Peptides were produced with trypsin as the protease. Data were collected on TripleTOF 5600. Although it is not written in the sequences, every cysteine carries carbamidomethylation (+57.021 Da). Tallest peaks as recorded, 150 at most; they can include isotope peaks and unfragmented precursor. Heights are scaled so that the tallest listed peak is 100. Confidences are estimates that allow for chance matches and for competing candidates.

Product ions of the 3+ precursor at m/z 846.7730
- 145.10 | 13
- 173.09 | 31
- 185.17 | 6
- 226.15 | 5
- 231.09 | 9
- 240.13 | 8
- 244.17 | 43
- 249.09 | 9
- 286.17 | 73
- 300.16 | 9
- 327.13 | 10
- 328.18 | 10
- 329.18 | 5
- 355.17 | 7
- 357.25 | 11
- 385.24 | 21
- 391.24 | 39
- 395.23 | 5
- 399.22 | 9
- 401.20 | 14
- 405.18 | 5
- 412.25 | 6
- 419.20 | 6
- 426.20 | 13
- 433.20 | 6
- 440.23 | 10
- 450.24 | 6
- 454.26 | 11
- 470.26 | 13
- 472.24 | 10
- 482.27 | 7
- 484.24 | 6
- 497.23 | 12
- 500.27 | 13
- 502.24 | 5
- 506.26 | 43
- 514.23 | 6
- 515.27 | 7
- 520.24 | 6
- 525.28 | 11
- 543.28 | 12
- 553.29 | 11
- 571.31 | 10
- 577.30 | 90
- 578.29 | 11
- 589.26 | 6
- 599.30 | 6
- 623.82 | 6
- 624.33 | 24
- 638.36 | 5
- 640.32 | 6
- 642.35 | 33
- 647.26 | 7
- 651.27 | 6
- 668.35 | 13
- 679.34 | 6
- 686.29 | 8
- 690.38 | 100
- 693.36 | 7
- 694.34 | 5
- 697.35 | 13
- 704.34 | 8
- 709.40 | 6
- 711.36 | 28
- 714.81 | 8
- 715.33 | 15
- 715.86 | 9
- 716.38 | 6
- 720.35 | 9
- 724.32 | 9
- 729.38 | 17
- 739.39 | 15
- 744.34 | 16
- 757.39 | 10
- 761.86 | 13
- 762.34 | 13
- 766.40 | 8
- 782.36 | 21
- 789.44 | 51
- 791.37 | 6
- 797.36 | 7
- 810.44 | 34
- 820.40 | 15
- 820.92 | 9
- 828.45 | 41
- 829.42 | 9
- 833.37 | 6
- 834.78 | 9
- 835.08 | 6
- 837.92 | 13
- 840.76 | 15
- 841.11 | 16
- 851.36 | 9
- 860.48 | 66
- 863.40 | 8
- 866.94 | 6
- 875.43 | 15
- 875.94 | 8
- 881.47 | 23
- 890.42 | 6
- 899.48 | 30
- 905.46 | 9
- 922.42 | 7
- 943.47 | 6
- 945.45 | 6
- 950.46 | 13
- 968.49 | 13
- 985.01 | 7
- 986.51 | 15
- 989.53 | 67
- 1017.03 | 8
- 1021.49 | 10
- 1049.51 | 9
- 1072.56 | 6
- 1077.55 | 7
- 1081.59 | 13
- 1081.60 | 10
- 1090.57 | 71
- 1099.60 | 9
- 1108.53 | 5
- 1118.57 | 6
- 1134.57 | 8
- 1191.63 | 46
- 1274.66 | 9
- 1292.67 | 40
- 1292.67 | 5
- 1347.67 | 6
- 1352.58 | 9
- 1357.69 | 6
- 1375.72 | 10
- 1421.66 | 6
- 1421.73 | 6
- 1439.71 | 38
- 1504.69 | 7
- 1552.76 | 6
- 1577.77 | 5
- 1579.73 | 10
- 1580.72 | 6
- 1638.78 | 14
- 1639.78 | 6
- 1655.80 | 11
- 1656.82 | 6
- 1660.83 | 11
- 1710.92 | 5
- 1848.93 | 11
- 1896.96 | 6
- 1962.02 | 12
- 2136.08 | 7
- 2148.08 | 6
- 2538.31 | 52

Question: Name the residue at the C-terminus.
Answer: Lysine, symbol K.

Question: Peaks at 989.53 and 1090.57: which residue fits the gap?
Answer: The residue mass of threonine (T) is 101.05, which matches the gap of 101.04.

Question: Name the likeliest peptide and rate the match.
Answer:
1) TALVDAASVASLM[Oxidation]TTTEAVIADFPK 99%

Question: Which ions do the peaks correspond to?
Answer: 690.38: y6+ | 577.30: y5+ | 286.17: b3+ | 1090.57: y10+ | 989.53: y9+ | 860.48: y8+ | 2538.31: prec+ | 789.44: y7+ | 1191.63: y11+ | 244.17: y2+ | 506.26: y4+ | 828.45: b9+ | 1292.67: y12+ | 391.24: y3+ | 1439.71: y13+ | 810.44: b9-H2O+ | 642.35: b7+ | 173.09: b2+ | 899.48: b10+ | 711.36: b8-H2O+ | 624.33: b7-H2O+ | 881.47: b10-H2O+ | 385.24: b4+ | 729.38: b8+ | 841.11: prec-NH3+++ | 986.51: b11+ | 840.76: prec-H2O+++ | 401.20: internal-TEAV | 145.10: a2+ | 500.27: b5+ | 968.49: b11-H2O+ | 1081.59: b12-H2O+ | 1962.02: b20+ | 357.25: a4+ | 1660.83: b17-H2O+ | 578.29: y5+ 13C | 553.29: b6-H2O+ | 1848.93: b19+ | 571.31: b6+ | 328.18: internal-LVD | 399.22: internal-ALVD | 1274.66: y12-H2O+ | 249.09: internal-M[Oxidation]T | 905.46: y17++ | 300.16: internal-EAV | 720.35: y13++ | 1099.60: b12+ | 2136.08: y21-H2O+ | 482.27: b5-H2O+ | 1077.55: y21++ | 1552.76: y14+ | 1896.96: y18+ | 433.20: internal-TTTE | 1118.57: y22-NH3++ | 1347.67: b14+ | 419.20: internal-ASLM[Oxidation] | 1072.56: y10-H2O+ | 2148.08: b22+ | 395.23: y7++ | 226.15: y2-H2O+ | 329.18: internal-AASV

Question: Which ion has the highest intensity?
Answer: At m/z 690.38: y6+, corresponding to the last 6 residues (IADFPK), charge 1+.

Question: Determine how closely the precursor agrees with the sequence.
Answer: The theoretical value, m/z 846.7718, yields a relative error of +1.5 ppm.

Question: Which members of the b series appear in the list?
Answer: b2, b3, b4, b5, b6, b7, b8, b9, b10, b11, b12, b14, b19, b20 and b22.